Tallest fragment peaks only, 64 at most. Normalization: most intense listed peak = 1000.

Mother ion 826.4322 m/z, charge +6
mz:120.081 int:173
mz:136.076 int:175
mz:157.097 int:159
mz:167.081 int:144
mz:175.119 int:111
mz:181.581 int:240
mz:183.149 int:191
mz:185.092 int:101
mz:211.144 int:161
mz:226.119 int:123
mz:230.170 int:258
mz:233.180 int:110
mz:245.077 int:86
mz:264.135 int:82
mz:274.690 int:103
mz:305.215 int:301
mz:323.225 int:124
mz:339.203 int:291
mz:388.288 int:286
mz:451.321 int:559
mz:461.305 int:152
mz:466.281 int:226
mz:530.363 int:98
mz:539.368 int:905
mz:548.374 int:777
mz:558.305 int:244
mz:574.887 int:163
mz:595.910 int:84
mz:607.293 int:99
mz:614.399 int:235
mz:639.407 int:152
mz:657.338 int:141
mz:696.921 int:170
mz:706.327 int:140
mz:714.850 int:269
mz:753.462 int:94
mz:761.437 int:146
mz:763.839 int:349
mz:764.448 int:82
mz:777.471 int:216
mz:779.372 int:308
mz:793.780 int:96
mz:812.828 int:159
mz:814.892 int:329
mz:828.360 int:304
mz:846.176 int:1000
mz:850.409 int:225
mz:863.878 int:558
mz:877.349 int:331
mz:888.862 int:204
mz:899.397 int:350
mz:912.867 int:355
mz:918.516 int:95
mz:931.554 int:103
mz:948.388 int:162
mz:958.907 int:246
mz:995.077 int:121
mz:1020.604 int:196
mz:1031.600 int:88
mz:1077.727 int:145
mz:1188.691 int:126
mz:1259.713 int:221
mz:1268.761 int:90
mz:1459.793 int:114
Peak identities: 846.176 -> y18+++ | 539.368 -> y4++ | 548.374 -> y2+ | 451.321 -> y1+ | 863.878 -> b12-H3PO4++ | 912.867 -> b12++ | 899.397 -> b13-H3PO4++ | 763.839 -> b10-H3PO4++ | 877.349 -> b11++ | 828.360 -> b11-H3PO4++ | 305.215 -> intact tag | 339.203 -> internal PLQ | 958.907 -> y21+++ | 558.305 -> b7-H3PO4++ | 466.281 -> b5++ | 888.862 -> y19+++ | 183.149 -> internal PL-CO | 696.921 -> y7++ | 574.887 -> y5++ | 948.388 -> b13++ | 211.144 -> internal PL | 157.097 -> internal PS-CO | 812.828 -> b10++ | 639.407 -> y6++ | 1077.727 -> y4+ | 167.081 -> internal PS-H2O | 706.327 -> b9-H3PO4++ | 226.119 -> internal QP | 931.554 -> b5+ | 274.690 -> y2++ | 185.092 -> internal PS | 607.293 -> b7++ | 530.363 -> y2-H2O+ | 753.462 -> y8++ | 1268.761 -> y18++ | 245.077 -> internal ED
Ranked matches:
1) [TMTpro]-RLLEDS[Phospho]DS[Phospho]EDEAAPSPLQPALRPNPTAILDEAPK[TMTpro]PK[TMTpro] - 90%
Modifications: a TMTpro tag on the N-terminus, phosphorylation on S6, phosphorylation on S8, a TMTpro tag on K34 and a TMTpro tag on K36; Elemental formula: C192[13C]21H351N49[15N]6O74P2; Theoretical neutral mass: 4952.5395 Da; Mass error: +2.0 ppm; Intensity explained: 67%; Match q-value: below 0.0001; Protein match: Splicing factor YJU2 (YJU2, Q9BW85); Residues: 206-241; Taxon: Homo sapiens; Order taken from the database: R1-D5, S6-D7, S8-D10, P14-S15, P16-L17, P19-I28, P33-K34

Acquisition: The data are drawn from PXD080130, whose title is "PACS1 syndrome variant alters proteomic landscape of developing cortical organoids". The sample was prepared from Homo sapiens. Experimental condition: material: cortical organoids. Digestion was done with trypsin. Fragmentation: HCD; instrument: Orbitrap Fusion Lumos.